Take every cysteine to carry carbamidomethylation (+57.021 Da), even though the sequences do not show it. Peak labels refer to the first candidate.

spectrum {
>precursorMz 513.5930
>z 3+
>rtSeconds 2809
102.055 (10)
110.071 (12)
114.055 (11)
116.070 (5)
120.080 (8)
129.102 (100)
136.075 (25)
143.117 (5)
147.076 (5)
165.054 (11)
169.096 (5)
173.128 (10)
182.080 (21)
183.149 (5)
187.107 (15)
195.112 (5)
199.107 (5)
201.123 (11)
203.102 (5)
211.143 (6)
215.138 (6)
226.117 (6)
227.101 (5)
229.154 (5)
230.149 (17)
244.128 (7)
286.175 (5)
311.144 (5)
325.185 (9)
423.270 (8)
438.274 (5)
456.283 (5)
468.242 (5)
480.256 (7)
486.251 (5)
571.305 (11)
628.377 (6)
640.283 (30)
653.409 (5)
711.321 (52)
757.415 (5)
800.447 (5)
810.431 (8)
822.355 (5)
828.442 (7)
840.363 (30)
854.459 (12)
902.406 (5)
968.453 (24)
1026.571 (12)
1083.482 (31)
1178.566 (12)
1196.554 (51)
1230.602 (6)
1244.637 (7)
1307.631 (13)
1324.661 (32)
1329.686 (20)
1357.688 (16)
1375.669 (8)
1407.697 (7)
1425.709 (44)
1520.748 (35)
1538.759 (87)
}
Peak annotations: imm(E) at 102.055, b1 at 114.055, imm(Y) at 136.075, y1 at 182.080, a2 at 187.107, int TK at 230.149, int DK at 244.128, b3-H2O at 325.185, b4 at 456.283, y4 at 480.256, int IDKE at 486.251, b5 at 571.305, y5 at 640.283, y6 at 711.321, a7 at 800.447, b7-H2O at 810.431, y7-H2O at 822.355, b7 at 828.442, y7 at 840.363, y8 at 968.453, y9 at 1083.482, y10-H2O at 1178.566, y11-NH3 at 1307.631, y11 at 1324.661, a12 at 1329.686, b12 at 1357.688, y12-H2O at 1407.697, y12 at 1425.709, p at 1538.759
What it could be:
- [Acetyl]-ATKIDKEACRAAY - 99%
Modifications: acetylation on the N-terminus
Mass error: +0.8 ppm
Organism: Mus musculus

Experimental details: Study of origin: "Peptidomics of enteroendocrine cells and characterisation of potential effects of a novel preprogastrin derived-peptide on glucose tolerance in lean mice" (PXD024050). Derived from Mus musculus. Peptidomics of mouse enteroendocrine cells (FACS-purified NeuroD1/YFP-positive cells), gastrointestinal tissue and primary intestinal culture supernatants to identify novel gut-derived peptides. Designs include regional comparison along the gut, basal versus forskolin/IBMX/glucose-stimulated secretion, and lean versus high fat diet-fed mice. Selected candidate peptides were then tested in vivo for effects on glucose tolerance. Digestion protocol: none (no protease). These spectra were measured on Q Exactive.